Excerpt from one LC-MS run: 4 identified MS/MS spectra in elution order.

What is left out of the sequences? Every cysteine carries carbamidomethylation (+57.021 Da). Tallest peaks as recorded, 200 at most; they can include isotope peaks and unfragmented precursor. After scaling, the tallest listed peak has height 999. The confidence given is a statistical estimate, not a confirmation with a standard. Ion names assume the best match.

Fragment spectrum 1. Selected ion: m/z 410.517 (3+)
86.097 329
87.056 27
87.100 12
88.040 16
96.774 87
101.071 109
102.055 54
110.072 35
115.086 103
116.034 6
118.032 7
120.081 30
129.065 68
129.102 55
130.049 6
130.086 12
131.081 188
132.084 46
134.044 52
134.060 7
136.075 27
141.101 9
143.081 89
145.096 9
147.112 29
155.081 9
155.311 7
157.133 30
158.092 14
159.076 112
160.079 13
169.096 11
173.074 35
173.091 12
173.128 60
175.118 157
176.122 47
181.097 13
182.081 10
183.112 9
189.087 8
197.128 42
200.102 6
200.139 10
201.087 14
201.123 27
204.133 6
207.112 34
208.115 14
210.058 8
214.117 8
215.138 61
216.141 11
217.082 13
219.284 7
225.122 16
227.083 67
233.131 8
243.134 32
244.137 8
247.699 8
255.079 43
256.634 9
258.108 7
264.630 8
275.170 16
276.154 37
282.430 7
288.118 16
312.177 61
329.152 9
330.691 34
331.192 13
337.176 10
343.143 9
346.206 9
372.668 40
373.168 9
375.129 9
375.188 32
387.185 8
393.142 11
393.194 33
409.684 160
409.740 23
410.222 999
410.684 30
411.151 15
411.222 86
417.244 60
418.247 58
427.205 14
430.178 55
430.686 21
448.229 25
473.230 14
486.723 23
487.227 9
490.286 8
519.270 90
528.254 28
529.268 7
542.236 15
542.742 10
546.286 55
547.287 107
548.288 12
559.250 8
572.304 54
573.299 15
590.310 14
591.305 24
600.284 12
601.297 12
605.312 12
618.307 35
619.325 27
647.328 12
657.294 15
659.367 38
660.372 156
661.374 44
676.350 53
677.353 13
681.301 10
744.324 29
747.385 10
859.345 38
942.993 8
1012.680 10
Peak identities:
mz,ion
175.118,y(1)+ +R
312.177,y(2)+ +H
427.205,y(3)+ +D
528.254,y(4)+ +T
264.630,y(4)++
657.294,y(5)+ +E
329.152,y(5)++
744.324,y(6)+ +S
372.668,y(6)++
859.345,y(7)+ +D
430.178,y(7)++
486.723,y(8)++ +L
129.065,b(2)+ +GA
258.108,b(3)+ +E
158.092,y(1)-NH3+
542.236,y(9)-H2O++
101.071,a(2)+
86.097,imm L/I
88.040,imm D
102.055,imm E
110.072,imm H
87.100,imm L/I isotope
176.122,y(1)+ isotope
373.168,y(6)++ isotope
487.227,y(8)++ isotope
542.742,y(9)-H2O++ isotope
Candidates, best first:
1. GAELDSETDHR, 99%
Order not shown by the fragments: G1-A2

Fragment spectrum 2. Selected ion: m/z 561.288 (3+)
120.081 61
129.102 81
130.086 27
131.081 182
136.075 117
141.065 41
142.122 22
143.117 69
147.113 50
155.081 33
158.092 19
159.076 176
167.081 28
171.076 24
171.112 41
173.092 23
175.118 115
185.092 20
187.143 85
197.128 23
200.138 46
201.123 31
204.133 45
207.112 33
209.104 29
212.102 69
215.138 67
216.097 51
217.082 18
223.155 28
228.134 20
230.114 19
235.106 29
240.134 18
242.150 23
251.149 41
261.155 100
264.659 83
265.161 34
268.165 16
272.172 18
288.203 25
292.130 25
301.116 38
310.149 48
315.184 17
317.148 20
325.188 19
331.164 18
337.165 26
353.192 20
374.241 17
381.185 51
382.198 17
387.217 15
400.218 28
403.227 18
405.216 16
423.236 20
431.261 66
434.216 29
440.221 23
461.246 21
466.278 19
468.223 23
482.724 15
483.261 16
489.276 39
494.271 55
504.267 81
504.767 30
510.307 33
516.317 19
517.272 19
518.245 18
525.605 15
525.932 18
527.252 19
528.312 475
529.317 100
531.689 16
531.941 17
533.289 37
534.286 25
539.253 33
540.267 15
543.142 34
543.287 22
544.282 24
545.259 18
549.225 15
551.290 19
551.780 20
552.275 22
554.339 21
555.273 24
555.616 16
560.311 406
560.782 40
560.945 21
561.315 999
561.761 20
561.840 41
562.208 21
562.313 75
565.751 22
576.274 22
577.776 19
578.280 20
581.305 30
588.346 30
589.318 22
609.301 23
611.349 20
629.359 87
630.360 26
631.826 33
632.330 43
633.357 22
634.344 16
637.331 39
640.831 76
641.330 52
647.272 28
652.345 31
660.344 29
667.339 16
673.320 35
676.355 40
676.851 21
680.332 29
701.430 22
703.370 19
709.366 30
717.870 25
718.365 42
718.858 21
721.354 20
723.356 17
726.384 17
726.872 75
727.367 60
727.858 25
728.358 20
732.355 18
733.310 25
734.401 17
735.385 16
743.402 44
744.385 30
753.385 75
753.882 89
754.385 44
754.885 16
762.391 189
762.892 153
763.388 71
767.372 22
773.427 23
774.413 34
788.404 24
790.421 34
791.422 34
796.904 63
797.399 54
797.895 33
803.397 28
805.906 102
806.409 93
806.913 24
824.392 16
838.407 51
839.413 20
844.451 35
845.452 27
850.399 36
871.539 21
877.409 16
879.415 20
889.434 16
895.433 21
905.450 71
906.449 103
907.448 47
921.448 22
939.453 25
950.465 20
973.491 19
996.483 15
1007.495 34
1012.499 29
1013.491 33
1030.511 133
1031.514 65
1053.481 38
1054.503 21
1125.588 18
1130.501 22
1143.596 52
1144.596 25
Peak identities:
mz,ion
147.113,y(1)+ +K
204.133,y(2)+ +G
261.155,y(3)+ +G
131.081,y(3)++
374.241,y(4)+ +L
431.261,y(5)+ +G
528.312,y(6)+ +P
264.659,y(6)++
629.359,y(7)+ +T
315.184,y(7)++
743.402,y(8)+ +N
844.451,y(9)+ +T
973.491,y(10)+ +E
1030.511,y(11)+ +G
1143.596,y(12)+ +I
640.831,y(13)++ +H
676.355,y(14)++ +A
726.872,y(15)++ +T
762.391,y(16)++ +A
805.906,y(17)++ +S
159.076,b(2)+ +AS
230.114,b(3)+ +A
331.164,b(4)+ +T
539.253,b(6)+ +AH
652.345,b(7)+ +I
709.366,b(8)+ +G
838.407,b(9)+ +E
939.453,b(10)+ +T
1053.481,b(11)+ +N
527.252,b(11)++
577.776,b(12)++ +T
129.102,y(1)-H2O+
130.086,y(1)-NH3+
611.349,y(7)-H2O+
726.384,y(8)-NH3+
1012.499,y(11)-H2O+
1013.491,y(11)-NH3+
1125.588,y(12)-H2O+
631.826,y(13)-H2O++
667.339,y(14)-H2O++
717.870,y(15)-H2O++
718.365,y(15)-NH3++
753.385,y(16)-H2O++
753.882,y(16)-NH3++
796.904,y(17)-H2O++
141.065,b(2)-H2O+
212.102,b(3)-H2O+
921.448,b(10)-H2O+
518.245,b(11)-H2O++
555.616,precursor-NH3+++
143.117,int(IG-CO)
155.081,int(PG)
171.112,int(IG)
173.092,int(AT)
209.104,int(AH)
216.097,int(TN)
223.155,int(HI-CO)
228.134,int(GLG)
251.149,int(HI)
268.165,int(PGL)
310.149,int(TAH)
325.188,int(PGLG)
381.185,int(ATAH)
423.236,int(TAHI)
265.161,y(6)++ isotope
529.317,y(6)+ isotope
578.280,b(12)++ isotope
630.360,y(7)+ isotope
632.330,y(13)-H2O++ isotope
641.330,y(13)++ isotope
676.851,y(14)++ isotope
727.367,y(15)++ isotope
754.385,y(16)-NH3++ isotope
754.885,y(16)-NH3++ 2nd isotope
762.892,y(16)++ isotope
763.388,y(16)++ 2nd isotope
797.399,y(17)-H2O++ isotope
797.895,y(17)-H2O++ 2nd isotope
806.409,y(17)++ isotope
806.913,y(17)++ 2nd isotope
839.413,b(9)+ isotope
845.452,y(9)+ isotope
1031.514,y(11)+ isotope
1144.596,y(12)+ isotope
Candidates, best first:
1. ASATAHIGETNTPGLGGK, 99%
Order not shown by the fragments: none

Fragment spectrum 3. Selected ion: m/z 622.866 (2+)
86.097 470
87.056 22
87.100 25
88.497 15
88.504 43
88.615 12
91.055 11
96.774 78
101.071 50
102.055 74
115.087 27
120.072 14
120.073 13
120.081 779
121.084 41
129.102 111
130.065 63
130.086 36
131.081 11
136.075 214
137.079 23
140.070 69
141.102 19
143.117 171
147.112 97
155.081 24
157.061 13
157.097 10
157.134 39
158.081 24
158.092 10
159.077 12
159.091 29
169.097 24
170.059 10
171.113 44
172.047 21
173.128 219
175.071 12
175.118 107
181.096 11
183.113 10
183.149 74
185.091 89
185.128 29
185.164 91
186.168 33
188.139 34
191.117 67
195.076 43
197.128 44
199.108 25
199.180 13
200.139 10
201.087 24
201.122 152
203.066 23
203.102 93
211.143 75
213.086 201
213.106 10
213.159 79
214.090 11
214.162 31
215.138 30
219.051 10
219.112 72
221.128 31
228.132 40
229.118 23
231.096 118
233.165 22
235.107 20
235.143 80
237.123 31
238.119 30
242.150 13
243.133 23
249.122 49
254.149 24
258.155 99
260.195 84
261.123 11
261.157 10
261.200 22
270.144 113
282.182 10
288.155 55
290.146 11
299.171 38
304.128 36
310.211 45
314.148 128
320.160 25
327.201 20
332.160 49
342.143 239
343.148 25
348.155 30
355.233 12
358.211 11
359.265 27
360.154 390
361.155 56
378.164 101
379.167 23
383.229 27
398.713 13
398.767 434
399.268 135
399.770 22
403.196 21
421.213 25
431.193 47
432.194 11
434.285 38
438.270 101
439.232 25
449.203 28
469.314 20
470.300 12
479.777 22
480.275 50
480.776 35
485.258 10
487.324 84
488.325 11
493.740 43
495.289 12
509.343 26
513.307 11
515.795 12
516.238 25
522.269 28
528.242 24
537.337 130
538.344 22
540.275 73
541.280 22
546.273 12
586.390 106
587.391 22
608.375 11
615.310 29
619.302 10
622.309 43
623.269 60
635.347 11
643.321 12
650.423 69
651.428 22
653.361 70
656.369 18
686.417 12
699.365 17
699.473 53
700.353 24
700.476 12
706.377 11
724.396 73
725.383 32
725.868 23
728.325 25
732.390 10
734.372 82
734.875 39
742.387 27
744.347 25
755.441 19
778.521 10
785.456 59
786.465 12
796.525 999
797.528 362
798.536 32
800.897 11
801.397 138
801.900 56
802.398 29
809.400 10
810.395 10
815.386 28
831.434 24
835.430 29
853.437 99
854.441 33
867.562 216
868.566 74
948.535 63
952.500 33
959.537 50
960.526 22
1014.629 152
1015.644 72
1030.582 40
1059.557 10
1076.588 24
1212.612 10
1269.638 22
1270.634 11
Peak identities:
mz,ion
147.112,y(1)+ +K
260.195,y(2)+ +L
359.265,y(3)+ +V
487.324,y(4)+ +Q
586.390,y(5)+ +V
699.473,y(6)+ +L
796.525,y(7)+ +P
398.767,y(7)++
867.562,y(8)+ +A
434.285,y(8)++
1014.629,y(9)+ +F
231.096,b(2)+ +ET
378.164,b(3)+ +F
449.203,b(4)+ +A
129.102,y(1)-H2O+
130.086,y(1)-NH3+
469.314,y(4)-H2O+
470.300,y(4)-NH3+
213.086,b(2)-H2O+
360.154,b(3)-H2O+
431.193,b(4)-H2O+
528.242,b(5)-H2O+
102.055,a(1)+
203.102,a(2)+
141.102,int(AP-CO)
169.097,int(AP)
183.149,int(PL-CO)
185.164,int(LV-CO)
191.117,int(FA-CO)
200.139,int(VQ-CO)
211.143,int(PL)
213.159,int(LV)
219.112,int(FA)
221.128,int(TF-CO)
228.132,int(VQ)
249.122,int(TF)
282.182,int(APL)
310.211,int(PLV)
320.160,int(TFA)
327.201,int(VQV)
438.270,int(PLVQ)
537.337,int(PLVQV)
650.423,int(PLVQVL)
86.097,imm L/I
101.071,imm Q
120.081,imm F
87.100,imm L/I isotope
121.084,imm F isotope
214.090,b(2)-H2O+ isotope
261.200,y(2)+ isotope
361.155,b(3)-H2O+ isotope
379.167,b(3)+ isotope
399.268,y(7)++ isotope
399.770,y(7)++ 2nd isotope
432.194,b(4)-H2O+ isotope
488.325,y(4)+ isotope
538.344,int(PLVQV) isotope
587.391,y(5)+ isotope
651.428,int(PLVQVL) isotope
700.476,y(6)+ isotope
797.528,y(7)+ isotope
798.536,y(7)+ 2nd isotope
868.566,y(8)+ isotope
Candidates, best first:
1. ETFAPLVQVLK, 99%
Order not shown by the fragments: E1-T2

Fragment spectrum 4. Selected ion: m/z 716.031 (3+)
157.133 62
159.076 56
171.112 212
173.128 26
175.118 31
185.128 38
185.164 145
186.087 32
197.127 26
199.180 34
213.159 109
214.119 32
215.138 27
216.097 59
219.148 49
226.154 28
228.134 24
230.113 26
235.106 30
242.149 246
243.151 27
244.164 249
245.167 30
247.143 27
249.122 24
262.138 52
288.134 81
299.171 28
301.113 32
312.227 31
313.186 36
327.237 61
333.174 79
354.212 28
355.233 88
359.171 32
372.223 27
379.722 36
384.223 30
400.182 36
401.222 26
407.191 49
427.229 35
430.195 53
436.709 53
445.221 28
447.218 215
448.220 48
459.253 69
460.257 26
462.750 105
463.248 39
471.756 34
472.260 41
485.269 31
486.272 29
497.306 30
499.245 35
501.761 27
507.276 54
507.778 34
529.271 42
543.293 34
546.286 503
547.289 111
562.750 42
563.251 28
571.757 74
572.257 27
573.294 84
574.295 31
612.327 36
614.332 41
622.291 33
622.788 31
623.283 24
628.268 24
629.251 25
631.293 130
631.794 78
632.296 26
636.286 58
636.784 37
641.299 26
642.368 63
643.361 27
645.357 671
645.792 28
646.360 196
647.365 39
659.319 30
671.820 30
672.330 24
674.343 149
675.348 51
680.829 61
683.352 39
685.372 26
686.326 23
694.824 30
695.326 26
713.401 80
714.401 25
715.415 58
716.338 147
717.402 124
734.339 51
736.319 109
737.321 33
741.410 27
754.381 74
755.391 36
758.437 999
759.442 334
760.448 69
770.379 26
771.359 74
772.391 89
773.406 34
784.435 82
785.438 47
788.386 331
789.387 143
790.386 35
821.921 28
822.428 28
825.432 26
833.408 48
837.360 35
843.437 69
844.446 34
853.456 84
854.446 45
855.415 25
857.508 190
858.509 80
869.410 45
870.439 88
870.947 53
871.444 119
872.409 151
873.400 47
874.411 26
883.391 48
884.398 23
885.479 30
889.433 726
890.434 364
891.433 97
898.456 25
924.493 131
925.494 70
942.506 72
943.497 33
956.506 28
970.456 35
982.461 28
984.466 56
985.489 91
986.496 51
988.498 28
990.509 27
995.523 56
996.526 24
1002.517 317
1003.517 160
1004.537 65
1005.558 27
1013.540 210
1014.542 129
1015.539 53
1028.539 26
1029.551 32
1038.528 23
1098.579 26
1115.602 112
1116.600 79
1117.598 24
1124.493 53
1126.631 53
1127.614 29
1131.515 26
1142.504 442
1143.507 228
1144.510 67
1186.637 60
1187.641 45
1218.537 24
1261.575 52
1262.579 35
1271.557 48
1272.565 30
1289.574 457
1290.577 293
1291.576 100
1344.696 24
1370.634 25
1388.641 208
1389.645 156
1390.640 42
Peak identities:
mz,ion
262.138,y(2)+ +DK
333.174,y(3)+ +A
447.218,y(4)+ +N
546.286,y(5)+ +V
645.357,y(6)+ +V
758.437,y(7)+ +I
379.722,y(7)++
857.508,y(8)+ +V
821.921,y(15)++
159.076,b(2)+ +AS
407.191,b(4)+ +FT
641.299,b(6)+ +PH
754.381,b(7)+ +L
869.410,b(8)+ +D
970.456,b(9)+ +T
1142.504,b(11)+ +GD
571.757,b(11)++
1289.574,b(12)+ +F
1388.641,b(13)+ +V
694.824,b(13)++
430.195,y(4)-NH3+
741.410,y(7)-NH3+
288.134,b(3)-H2O+
1124.493,b(11)-H2O+
562.750,b(11)-H2O++
1271.557,b(12)-H2O+
636.286,b(12)-H2O++
1370.634,b(13)-H2O+
898.456,b(17)-H2O++
1261.575,a(12)+
185.164,int(VI-CO)
186.087,int(NA)
213.159,int(VI)
214.119,int(VN)
219.148,int(FV-CO)
235.106,int(SF)
247.143,int(FV)
249.122,int(FT)
301.113,int(NAD)
312.227,int(VIV)
313.186,int(VVN)
384.223,int(VVNA)
400.182,int(VNAD)
448.220,y(4)+ isotope
547.289,y(5)+ isotope
563.251,b(11)-H2O++ isotope
572.257,b(11)++ isotope
636.784,b(12)-H2O++ isotope
646.360,y(6)+ isotope
647.365,y(6)+ 2nd isotope
695.326,b(13)++ isotope
755.391,b(7)+ isotope
759.442,y(7)+ isotope
760.448,y(7)+ 2nd isotope
822.428,y(15)++ isotope
858.509,y(8)+ isotope
1143.507,b(11)+ isotope
1144.510,b(11)+ 2nd isotope
1262.579,a(12)+ isotope
1272.565,b(12)-H2O+ isotope
1290.577,b(12)+ isotope
1291.576,b(12)+ 2nd isotope
1389.645,b(13)+ isotope
1390.640,b(13)+ 2nd isotope
Candidates, best first:
1. ASFTPHLDTGDFVIVVNADK, 99%
Order not shown by the fragments: A1-S2, F3-T4, G10-D11, D19-K20

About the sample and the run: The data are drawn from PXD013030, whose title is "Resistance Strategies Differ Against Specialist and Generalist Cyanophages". Sample details: organism: Synechococcus; treatment: cyanophage infection. Protein digestion was performed with trypsin. Spectra were acquired by HCD fragmentation; the instrument was Q Exactive.